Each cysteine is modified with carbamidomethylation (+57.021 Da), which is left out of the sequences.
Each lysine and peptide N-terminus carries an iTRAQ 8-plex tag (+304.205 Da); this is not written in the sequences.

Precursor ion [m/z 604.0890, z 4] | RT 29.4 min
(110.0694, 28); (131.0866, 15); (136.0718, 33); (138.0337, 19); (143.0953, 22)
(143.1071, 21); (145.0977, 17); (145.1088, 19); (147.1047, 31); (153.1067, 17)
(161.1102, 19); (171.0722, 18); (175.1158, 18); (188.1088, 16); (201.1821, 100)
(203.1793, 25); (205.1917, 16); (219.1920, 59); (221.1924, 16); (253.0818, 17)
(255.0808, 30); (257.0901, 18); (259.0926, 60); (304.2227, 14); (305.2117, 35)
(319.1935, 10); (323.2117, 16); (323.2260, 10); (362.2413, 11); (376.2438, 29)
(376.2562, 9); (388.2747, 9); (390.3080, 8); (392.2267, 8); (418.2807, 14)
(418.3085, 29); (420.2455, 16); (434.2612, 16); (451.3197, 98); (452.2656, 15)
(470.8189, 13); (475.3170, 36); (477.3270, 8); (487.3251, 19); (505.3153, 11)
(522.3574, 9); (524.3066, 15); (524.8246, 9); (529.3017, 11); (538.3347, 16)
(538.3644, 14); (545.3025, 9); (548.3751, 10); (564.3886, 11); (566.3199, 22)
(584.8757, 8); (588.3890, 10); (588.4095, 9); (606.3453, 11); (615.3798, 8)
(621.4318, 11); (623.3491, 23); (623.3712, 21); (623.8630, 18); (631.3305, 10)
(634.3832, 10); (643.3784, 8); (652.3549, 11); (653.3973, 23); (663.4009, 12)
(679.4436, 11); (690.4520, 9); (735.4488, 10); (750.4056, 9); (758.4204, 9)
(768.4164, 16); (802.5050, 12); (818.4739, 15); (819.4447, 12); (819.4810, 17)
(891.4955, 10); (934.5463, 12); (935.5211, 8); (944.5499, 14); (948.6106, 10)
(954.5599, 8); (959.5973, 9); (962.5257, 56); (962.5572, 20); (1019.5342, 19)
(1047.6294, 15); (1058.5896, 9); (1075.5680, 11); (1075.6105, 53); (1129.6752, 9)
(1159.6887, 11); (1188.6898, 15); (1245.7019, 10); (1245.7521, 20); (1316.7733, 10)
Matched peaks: whole tag at 305.2117; a1 at 390.3080; y1 at 451.3197; b7-H2O++ at 529.3017; y3-H2O at 634.3832; y4-NH3 at 750.4056; b4 at 818.4739; b4 13C at 819.4810; b6 at 962.5257; b7-NH3 at 1058.5896; b7 at 1075.6105; b8 at 1188.6898; b9 at 1245.7019
Proposed sequence: LRQ(deam)DGSLIGVLSTDNSK with an M+1 precursor (prob. 0.30) / none of these (prob. 0.70)
Observed mass: 2412.327 Da (M+1 peak)

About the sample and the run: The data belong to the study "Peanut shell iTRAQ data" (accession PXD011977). Sample from Arachis hypogaea. Sample conditions: run type: fraction series; material: shell; extract: high-pH reversed-phase peptide fraction; itraq channels: mixed treatment conditions. The digestion used trypsin. Data acquired on TripleTOF 5600.